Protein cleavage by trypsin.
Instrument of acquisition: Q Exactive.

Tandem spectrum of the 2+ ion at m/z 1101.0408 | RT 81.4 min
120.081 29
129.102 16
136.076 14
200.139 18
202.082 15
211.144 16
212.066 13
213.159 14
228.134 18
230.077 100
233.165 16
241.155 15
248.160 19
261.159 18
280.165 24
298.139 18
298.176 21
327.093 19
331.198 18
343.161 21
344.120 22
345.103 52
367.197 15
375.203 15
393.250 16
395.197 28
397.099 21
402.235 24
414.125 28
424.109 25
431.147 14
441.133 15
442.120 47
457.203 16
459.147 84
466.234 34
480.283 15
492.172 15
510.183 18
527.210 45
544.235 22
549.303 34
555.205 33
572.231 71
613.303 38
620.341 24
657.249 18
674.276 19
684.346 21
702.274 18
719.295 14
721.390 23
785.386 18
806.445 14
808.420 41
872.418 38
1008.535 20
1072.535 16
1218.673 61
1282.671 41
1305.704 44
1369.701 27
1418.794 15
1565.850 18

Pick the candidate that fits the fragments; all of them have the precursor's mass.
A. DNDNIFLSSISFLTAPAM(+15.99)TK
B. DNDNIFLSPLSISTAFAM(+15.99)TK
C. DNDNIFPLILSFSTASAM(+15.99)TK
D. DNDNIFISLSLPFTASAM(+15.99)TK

Option B.

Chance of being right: 99%
Peak labels:
230.077 → b2
459.147 → b4
572.231 → b5
1218.673 → y12-CH4SO
345.103 → b3
442.120 → b4-NH3
1305.704 → y13-CH4SO
1282.671 → y12
808.420 → y8-CH4SO
613.303 → y5
872.418 → y8
466.234 → y4
549.303 → y5-CH4SO
555.205 → b5-NH3
120.081 → imm F
395.197 → y3
1369.701 → y13
280.165 → internal-LSP-H2O
402.235 → y4-CH4SO
620.341 → y6-CH4SO
721.390 → y7-CH4SO
544.235 → a5
344.120 → internal-NDN
298.176 → internal-LSP
343.161 → internal-DNI
1008.535 → y10-CH4SO
248.160 → y2
327.093 → b3-H2O
200.139 → internal-NI-CO
228.134 → internal-NI
261.159 → internal-IF
331.198 → y3-CH4SO
785.386 → y7
1565.850 → y15-CH4SO
702.274 → b6-NH3
1072.535 → y10
233.165 → internal-IF-CO
211.144 → internal-PL
129.102 → y1-H2O
457.203 → internal-NDNI
202.082 → a2
1418.794 → y14-CH4SO
441.133 → b4-H2O
375.203 → internal-NIF
719.295 → b6
212.066 → b2-H2O